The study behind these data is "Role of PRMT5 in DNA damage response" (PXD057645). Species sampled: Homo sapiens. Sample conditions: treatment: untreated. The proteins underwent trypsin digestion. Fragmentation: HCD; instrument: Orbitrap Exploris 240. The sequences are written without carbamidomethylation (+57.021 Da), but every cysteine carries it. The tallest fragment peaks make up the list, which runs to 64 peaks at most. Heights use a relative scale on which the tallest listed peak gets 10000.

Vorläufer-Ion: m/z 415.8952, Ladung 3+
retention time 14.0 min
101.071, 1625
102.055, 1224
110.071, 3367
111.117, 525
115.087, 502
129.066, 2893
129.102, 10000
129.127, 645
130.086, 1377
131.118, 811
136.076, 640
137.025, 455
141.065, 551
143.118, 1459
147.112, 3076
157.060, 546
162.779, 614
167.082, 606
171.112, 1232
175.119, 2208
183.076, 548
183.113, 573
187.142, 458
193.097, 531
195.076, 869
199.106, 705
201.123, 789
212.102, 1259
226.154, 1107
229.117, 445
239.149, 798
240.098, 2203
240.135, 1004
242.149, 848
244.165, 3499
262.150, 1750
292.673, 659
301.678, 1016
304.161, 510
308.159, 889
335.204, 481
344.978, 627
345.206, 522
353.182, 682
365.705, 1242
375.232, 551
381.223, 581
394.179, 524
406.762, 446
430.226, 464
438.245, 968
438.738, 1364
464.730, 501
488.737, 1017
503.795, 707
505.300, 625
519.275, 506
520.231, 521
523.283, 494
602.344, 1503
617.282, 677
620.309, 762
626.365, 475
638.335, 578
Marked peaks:
y1: 147.112
y2: 244.165
y3: 381.223
y8++: 503.795
b2: 240.098
b3: 353.182
y1-H2O: 129.102
y1-NH3: 130.086
y2-H2O: 226.154
y5-NH3: 620.309
y7-NH3++: 438.738
a2: 212.102
Q immonium: 101.071
H immonium: 110.071
Assignment: [Gln->pyro-Glu]-QQLQKQQHPK (0.98)
Error: +1.0 ppm | Intensity explained: 44% | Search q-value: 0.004 | Protein's organism: Homo sapiens